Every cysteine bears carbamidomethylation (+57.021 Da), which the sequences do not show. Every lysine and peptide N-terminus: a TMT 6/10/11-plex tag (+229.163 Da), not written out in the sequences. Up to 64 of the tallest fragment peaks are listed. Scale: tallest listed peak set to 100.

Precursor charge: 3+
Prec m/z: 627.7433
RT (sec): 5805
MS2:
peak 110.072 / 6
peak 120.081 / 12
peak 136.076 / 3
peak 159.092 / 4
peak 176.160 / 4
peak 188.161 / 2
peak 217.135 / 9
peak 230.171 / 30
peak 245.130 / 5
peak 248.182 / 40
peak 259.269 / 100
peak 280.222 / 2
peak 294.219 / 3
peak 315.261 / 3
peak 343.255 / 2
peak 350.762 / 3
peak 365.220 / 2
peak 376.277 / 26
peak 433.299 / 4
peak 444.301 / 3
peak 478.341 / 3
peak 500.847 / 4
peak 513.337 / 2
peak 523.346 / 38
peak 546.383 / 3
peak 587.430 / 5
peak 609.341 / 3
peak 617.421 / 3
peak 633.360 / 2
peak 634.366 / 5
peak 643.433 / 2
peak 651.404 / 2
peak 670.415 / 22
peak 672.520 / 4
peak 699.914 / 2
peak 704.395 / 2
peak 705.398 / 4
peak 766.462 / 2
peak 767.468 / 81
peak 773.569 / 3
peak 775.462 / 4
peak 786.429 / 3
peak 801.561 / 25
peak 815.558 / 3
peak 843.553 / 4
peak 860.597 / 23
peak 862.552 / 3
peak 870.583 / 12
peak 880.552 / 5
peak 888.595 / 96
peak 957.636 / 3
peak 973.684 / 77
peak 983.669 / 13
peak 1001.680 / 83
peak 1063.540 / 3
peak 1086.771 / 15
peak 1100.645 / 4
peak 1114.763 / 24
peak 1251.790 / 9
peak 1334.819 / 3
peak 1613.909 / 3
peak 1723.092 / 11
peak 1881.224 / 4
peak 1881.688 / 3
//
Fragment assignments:
y1 +K	376.28
y2 +F	523.35
y3 +F	670.42
y4 +P	767.47
y5 +I	880.55
b1 +K	587.43
b1 2+	294.22
b2 2+ +L	350.76
b3 +T	801.56
b4 +S	888.60
b5 +L	1001.68
b6 +I	1114.76
b4-H2O	870.58
b5-H2O	983.67
a2	672.52
a3	773.57
a4	860.60
a5	973.68
a6	1086.77
precursor	1881.22
int. PF-CO	217.14
int. PF	245.13
imm. F	120.08
cleaved tag	230.17
Candidate sequences:
* KLTSLIPFFK (99%)
Mods: only the fixed ones
Matched intensity: 69%
Backbone bonds with an ion: 9 of 9
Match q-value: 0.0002
Species: Bacillus subtilis
Observed mass: 1880.208 Da

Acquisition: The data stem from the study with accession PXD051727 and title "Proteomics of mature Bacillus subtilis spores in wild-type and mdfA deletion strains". The sample derives from Bacillus subtilis PY79. Recorded for this sample: strain: PY79; material: mature spores; extract: high pH reversed-phase peptide fraction; fraction: 8. Proteins were proteolysed with trypsin. The instrument used was Orbitrap Fusion.